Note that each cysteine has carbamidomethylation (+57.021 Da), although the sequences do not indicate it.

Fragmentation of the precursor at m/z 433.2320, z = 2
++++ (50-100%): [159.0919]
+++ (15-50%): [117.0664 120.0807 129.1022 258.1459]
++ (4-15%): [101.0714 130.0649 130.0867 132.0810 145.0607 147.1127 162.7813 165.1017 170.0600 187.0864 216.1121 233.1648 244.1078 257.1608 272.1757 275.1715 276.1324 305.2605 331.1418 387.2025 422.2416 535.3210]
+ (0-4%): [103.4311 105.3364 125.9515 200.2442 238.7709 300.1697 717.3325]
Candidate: SGWLFQK
Est. probability: 0.99
PTMs: none
Calculated monoisotopic mass: 864.4494 Da
Matched intensity: 78%
Backbone bonds with an ion: 5 of 6
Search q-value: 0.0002
Protein match: Ammonium transporter (amtB, Q0KEU9)
Protein positions: 251-257
Organism: Cupriavidus necator
Fragment matches:
101.07	immonium Q
117.07	a2
120.08	immonium F
129.10	y1-H2O
130.09	y1-NH3
145.06	b2
147.11	y1
159.09	immonium W
216.11	internal GW-CO
244.11	internal GW
257.16	y2-H2O
258.15	y2-NH3
272.18	internal WL-CO
275.17	y2
276.13	internal FQ
300.17	internal WL
331.14	b3
422.24	y3
535.32	y4

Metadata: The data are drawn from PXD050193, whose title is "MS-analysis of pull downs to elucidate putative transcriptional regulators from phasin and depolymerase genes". Source species: Cupriavidus necator H16. Promoter pull-down assays with crude protein extracts of a Ralstonia eutropha (Cupriavidus necator) H16-derived PHA copolymer-producing strain were used to find putative transcriptional regulators of the phasin gene phaP1 and the depolymerase genes phaZ3 and phaZ5. Extracts came from the growth phase (24 h, basal PHA) and the PHA-accumulation phase (72 h) on canola oil. Conditions of this sample: strain: Re2058/pCB113 (derived from H16); material: promoter pull-down eluate from crude protein extract; medium: mineral salts medium with canola oil and urea; treatment: promoter DNA pull-down. For digestion, trypsin was used. Source instrument: Q Exactive HF. Fragment peaks have been charge-reduced to 1+ wherever their charge could be determined.